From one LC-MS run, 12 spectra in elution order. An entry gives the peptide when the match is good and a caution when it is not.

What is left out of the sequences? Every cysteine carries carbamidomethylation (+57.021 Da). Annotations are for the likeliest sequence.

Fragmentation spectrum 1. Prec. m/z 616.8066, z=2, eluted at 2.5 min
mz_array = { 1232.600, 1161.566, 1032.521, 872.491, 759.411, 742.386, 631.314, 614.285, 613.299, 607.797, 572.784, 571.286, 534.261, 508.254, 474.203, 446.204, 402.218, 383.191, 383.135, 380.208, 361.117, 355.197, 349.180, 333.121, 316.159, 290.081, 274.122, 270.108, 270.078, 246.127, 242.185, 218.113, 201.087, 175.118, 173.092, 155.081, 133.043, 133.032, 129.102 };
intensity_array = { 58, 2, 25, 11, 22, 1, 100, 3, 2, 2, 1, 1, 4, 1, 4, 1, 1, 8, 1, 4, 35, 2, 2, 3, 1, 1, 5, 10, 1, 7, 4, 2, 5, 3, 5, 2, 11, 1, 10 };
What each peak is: 175.118 y1, 349.180 y3, 534.261 y5, 631.314 y6, 316.159 y6^2, 759.411 y7, 380.208 y7^2, 872.491 y8, 1032.521 y9, 1161.566 y10, 201.087 b2, 361.117 b3, 474.203 b4, 613.299 y6-H2O, 614.285 y6-NH3, 742.386 y7-NH3, 508.254 y9-NH3^2, 173.092 a2, 333.121 a3, 446.204 a4, 607.797 prec-H2O^2, 1232.600 prec, 155.081 internal-PG, 242.185 internal-LK, 246.127 internal-CL-CO, 274.122 internal-CL, 290.081 internal-EC, 402.218 internal-CLK, 133.043 C(cam) immonium
Proposed sequence: AECLKPGQSSR [0.99]
Modified residues: only the fixed ones; Precursor error: +0.6 ppm; Intensity explained: 90%; Residues whose order the peaks leave open: G7-Q8

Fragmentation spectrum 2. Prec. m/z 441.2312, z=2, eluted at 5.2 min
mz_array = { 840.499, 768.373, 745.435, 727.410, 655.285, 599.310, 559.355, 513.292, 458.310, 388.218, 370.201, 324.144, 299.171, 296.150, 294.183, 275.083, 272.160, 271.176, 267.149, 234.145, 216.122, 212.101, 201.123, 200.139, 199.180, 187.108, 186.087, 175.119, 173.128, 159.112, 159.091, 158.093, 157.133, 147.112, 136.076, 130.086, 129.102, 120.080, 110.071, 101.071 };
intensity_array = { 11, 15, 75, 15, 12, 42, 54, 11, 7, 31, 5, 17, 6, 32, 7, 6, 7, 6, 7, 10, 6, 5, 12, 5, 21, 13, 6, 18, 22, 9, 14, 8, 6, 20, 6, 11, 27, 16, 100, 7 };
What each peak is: 147.112 y1, 234.145 y2, 655.285 y5, 768.373 y6, 129.102 y1-H2O, 130.086 y1-NH3, 199.180 a2, 120.080 F immonium
Proposed sequence: ILNCFSK [0.80] or LICSNFK [0.10]
Different peptides fit this precursor.

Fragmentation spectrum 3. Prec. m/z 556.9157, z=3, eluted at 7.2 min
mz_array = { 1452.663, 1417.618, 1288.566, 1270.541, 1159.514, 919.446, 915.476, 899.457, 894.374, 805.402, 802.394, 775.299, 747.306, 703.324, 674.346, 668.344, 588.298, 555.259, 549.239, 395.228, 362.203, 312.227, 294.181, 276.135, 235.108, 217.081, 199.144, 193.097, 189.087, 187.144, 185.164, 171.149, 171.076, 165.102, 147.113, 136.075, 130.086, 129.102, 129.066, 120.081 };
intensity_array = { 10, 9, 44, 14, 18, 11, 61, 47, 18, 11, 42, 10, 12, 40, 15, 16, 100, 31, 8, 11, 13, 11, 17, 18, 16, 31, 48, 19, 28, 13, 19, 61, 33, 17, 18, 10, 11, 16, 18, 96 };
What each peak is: 147.113 y1, 294.181 y2, 395.228 y3, 555.259 y4, 668.344 y5, 805.402 y6, 919.446 y7, 1452.663 y11, 217.081 b2, 129.102 y1-H2O, 130.086 y1-NH3, 1159.514 y9-H2O, 1288.566 y10-NH3, 189.087 a2, 120.081 F immonium
Proposed sequence: TDFQEENHICTFK [0.99]
Modified residues: only the fixed ones; Precursor error: +0.2 ppm; Intensity explained: 36%; Residues whose order the peaks leave open: T1-D2, F3-E6

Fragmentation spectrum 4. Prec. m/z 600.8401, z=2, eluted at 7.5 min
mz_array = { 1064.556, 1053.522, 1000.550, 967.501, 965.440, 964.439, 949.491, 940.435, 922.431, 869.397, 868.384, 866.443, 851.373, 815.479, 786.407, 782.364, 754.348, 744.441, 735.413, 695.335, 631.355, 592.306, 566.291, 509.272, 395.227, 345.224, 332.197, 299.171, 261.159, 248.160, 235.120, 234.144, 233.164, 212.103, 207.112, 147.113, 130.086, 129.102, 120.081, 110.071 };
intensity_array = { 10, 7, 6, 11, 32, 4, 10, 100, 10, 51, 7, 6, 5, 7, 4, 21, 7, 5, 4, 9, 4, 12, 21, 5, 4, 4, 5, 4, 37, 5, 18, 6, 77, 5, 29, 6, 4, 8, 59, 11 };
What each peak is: 147.113 y1, 631.355 y5, 744.441 y6, 815.479 y7, 1000.550 y9, 129.102 y1-H2O, 130.086 y1-NH3, 110.071 H immonium, 120.081 F immonium
Proposed sequence: VTNAALLSHFK [0.99]
Modified residues: none; Precursor error: -0.5 ppm; Intensity explained: 17%; Residues whose order the peaks leave open: V1-T2, N3-A4, L7-F10

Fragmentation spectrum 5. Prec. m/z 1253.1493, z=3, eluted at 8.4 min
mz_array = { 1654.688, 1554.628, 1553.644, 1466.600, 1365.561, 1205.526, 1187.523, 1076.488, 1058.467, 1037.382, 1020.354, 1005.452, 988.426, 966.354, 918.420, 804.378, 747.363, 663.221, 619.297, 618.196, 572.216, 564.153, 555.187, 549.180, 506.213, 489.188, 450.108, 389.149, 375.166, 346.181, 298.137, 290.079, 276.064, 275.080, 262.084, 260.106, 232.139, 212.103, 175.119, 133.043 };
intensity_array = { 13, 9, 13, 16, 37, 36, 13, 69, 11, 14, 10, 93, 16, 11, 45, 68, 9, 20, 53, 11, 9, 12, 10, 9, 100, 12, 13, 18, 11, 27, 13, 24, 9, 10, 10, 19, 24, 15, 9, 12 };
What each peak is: 175.119 y1, 232.139 y2, 346.181 y3, 506.213 y4, 619.297 y5, 804.378 y7, 918.420 y8, 1005.452 y9, 1076.488 y10, 1205.526 y11, 1365.561 y12, 1466.600 y13, 1553.644 y14, 1654.688 y15, 260.106 b2, 389.149 b3, 549.180 b4, 663.221 b5, 1037.382 b8, 489.188 y4-NH3, 988.426 y9-NH3, 1187.523 y11-H2O, 1020.354 b8-NH3, 212.103 internal-NP, 262.084 internal-TC, 275.080 internal-CN, 276.064 internal-CD, 290.079 internal-CE, 375.166 internal-PNY, 450.108 internal-CEC, 564.153 internal-CECN, 133.043 C(cam) immonium
Proposed sequence: VCECNPNYTGSACDCSLDTSTCEASNGQICNGR [0.99]
Modified residues: only the fixed ones; Precursor error: -0.3 ppm; Intensity explained: 91%; Residues whose order the peaks leave open: V1-C2, P6-Y8, T9-D18, G27-Q28

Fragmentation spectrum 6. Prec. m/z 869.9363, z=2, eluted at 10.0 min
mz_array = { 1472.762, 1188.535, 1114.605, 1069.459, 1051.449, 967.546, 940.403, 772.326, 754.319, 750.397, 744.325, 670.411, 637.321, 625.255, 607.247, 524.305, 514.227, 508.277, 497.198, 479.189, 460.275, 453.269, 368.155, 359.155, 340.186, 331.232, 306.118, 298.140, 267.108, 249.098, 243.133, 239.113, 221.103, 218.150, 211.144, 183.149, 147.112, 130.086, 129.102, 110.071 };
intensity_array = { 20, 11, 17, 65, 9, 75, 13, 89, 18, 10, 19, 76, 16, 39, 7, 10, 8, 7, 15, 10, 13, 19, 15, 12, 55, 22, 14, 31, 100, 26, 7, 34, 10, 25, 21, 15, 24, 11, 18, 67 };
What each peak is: 147.112 y1, 218.150 y2, 331.232 y3, 460.275 y4, 670.411 y6, 967.546 y9, 1114.605 y10, 1472.762 y13, 267.108 b2, 368.155 b3, 497.198 b4, 625.255 b5, 772.326 b6, 940.403 b8, 1069.459 b9, 129.102 y1-H2O, 130.086 y1-NH3, 249.098 b2-H2O, 479.189 b4-H2O, 607.247 b5-H2O, 754.319 b6-H2O, 1051.449 b9-H2O, 239.113 a2, 744.325 a6, 183.149 internal-PL-CO, 211.144 internal-PL, 243.133 internal-LE, 298.140 internal-PAE, 340.186 internal-EPL, 359.155 internal-TEQ, 453.269 internal-PLEL, 508.277 internal-PAEPL, 524.305 internal-PLELA, 637.321 internal-PAEPLE, 110.071 H immonium
Proposed sequence: HETEQFPAEPLELAK [0.99]
Modified residues: none; Precursor error: +0.4 ppm; Intensity explained: 95%; Residues whose order the peaks leave open: H1-E2, P7-A8, P10-L11

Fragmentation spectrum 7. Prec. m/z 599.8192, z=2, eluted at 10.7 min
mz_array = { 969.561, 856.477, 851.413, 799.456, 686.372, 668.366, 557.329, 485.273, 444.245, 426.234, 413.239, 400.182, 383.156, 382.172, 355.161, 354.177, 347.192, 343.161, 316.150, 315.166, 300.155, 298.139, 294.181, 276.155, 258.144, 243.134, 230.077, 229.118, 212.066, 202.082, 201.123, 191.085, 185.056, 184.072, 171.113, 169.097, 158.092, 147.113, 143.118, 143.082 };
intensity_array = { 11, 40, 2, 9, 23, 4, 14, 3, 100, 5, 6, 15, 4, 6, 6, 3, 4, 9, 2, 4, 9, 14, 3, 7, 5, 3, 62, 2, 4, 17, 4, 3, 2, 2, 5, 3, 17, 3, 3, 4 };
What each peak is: 147.113 y1, 856.477 y8, 969.561 y9, 230.077 b2, 343.161 b3, 557.329 y5-H2O, 212.066 b2-H2O, 202.082 a2, 315.166 a3
Proposed sequence: NDLPSPSILDK [0.90]
Modified residues: none; Precursor error: -0.2 ppm; Intensity explained: 37%; Residues whose order the peaks leave open: N1-D2, P4-D10

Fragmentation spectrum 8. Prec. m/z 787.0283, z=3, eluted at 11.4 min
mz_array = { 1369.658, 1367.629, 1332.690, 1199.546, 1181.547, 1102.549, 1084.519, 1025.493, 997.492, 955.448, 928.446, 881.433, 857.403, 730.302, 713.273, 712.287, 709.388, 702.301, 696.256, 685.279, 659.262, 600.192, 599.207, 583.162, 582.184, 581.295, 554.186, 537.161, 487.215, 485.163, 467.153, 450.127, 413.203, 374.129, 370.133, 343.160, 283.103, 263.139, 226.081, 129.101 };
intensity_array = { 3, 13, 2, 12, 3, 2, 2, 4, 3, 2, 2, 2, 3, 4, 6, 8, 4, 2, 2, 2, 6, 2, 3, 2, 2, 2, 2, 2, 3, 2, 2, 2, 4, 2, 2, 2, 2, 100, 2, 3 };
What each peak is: 263.139 y2, 730.302 b7, 226.081 b2-H2O, 283.103 b3-H2O, 370.133 b4-H2O, 485.163 b5-H2O, 599.207 b6-H2O, 600.192 b6-NH3, 712.287 b7-H2O, 713.273 b7-NH3, 702.301 a7, 343.160 internal-DNL, 374.129 internal-NGSD, 413.203 internal-PLSD, 487.215 internal-PSSAGS, 581.295 internal-PLSDPA
Proposed sequence: ENGSDNLPSSAGSGDKPLSDPAPF [0.60] or another sequence or form [0.40]

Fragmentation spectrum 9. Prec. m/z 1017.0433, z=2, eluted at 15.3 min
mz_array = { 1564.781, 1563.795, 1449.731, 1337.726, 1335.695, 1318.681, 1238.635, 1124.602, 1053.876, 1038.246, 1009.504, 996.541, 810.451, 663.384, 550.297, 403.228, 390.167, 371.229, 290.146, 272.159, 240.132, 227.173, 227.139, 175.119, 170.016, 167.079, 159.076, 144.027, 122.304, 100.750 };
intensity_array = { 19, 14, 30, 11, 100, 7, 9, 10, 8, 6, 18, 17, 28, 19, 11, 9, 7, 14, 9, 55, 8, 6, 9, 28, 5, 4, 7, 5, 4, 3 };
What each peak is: 175.119 y1, 290.146 y2, 403.228 y3, 550.297 y4, 663.384 y5, 810.451 y6, 996.541 y8, 1124.602 y9, 1238.635 y10, 1335.695 y11, 1449.731 y12, 1563.795 y13, 159.076 b2, 272.159 b3, 371.229 b4, 1318.681 y11-NH3
Proposed sequence: TGIVVNNPNQSVFLFIDR [0.99]
Modified residues: none; Precursor error: -1.0 ppm; Intensity explained: 77%; Residues whose order the peaks leave open: T1-G2, S11-V12

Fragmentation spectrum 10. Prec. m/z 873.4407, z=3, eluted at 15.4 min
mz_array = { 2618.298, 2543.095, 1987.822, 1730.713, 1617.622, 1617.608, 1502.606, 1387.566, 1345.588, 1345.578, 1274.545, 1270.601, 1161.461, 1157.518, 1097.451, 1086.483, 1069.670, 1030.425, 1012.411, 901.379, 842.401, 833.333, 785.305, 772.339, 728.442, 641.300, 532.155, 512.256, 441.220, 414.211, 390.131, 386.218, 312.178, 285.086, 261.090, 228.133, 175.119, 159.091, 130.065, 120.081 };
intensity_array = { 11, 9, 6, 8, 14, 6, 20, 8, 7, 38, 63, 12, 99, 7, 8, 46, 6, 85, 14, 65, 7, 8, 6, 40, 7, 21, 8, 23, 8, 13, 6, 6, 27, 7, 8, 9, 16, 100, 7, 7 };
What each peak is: -
Proposed sequence: unassigned

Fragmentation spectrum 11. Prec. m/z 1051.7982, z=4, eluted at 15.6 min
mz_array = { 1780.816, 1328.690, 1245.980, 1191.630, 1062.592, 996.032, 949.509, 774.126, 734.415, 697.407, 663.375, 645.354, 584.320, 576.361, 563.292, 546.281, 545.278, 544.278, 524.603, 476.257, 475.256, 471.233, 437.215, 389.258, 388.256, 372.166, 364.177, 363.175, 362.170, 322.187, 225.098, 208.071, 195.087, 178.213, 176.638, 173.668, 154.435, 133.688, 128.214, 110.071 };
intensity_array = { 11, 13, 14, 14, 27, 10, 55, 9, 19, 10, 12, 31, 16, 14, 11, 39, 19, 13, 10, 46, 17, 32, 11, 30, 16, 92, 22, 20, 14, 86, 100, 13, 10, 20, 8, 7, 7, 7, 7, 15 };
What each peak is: 322.187 y2, 437.215 y3, 663.375 y5, 734.415 y6, 949.509 y8, 475.256 y8^2, 1062.592 y9, 1191.630 y10, 225.098 b2, 372.166 b3, 471.233 b4, 584.320 b5, 697.407 b6, 195.087 internal-HG, 110.071 H immonium
Proposed sequence: SHFVLIAGEPLREPVIQHGPFVMNTNEEISQAILDFR [0.90]
Modified residues: none; Precursor error: +1.5 ppm; Intensity explained: 56%; Residues whose order the peaks leave open: S1-H2, A7-E27, S30-Q31, F36-R37

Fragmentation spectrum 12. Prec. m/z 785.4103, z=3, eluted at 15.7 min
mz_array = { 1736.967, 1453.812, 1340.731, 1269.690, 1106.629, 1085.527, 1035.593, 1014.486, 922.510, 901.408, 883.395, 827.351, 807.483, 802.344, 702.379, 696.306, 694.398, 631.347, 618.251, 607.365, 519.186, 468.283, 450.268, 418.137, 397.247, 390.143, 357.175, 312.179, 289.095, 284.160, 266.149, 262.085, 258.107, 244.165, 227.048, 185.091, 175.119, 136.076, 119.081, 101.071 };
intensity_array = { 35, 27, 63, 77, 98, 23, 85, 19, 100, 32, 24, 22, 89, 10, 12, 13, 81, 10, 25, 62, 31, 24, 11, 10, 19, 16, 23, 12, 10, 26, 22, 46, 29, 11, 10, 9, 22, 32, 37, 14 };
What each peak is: 175.119 y1, 312.179 y2, 607.365 y5, 694.398 y6, 807.483 y7, 922.510 y8, 1035.593 y9, 1106.629 y10, 1269.690 y11, 1340.731 y12, 1453.812 y13, 1736.967 y16, 262.085 b2, 390.143 b3, 519.186 b4, 618.251 b5, 802.344 b7, 901.408 b8, 1014.486 b9, 1085.527 b10, 883.395 b8-H2O, 185.091 internal-PS, 258.107 internal-QE, 266.149 internal-VPS-H2O, 284.160 internal-VPS, 289.095 internal-CQ, 357.175 internal-QEV, 397.247 internal-PSVL, 418.137 internal-CQE, 468.283 internal-PSVLA, 631.347 internal-PSVLAY, 101.071 Q immonium, 136.076 Y immonium
Proposed sequence: TCQEVPSVLAYALDISPVVHR [0.99]
Modified residues: only the fixed ones; Precursor error: -0.4 ppm; Intensity explained: 91%; Residues whose order the peaks leave open: T1-C2, P6-S7, P17-V19

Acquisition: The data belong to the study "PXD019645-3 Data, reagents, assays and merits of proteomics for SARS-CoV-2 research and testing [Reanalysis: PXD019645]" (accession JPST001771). The study provides deep proteomes of cell line models used in SARS-CoV-2 research (Calu-3, Caco-2, ACE2-transfected A549, Vero E6) and follows proteome changes upon SARS-CoV-2 infection of Vero E6 cells. It also builds spectral libraries for DIA and PRM assays of viral proteins. Sample details: material: cells. Proteolysis: trypsin. MS instrument: Orbitrap Fusion Lumos.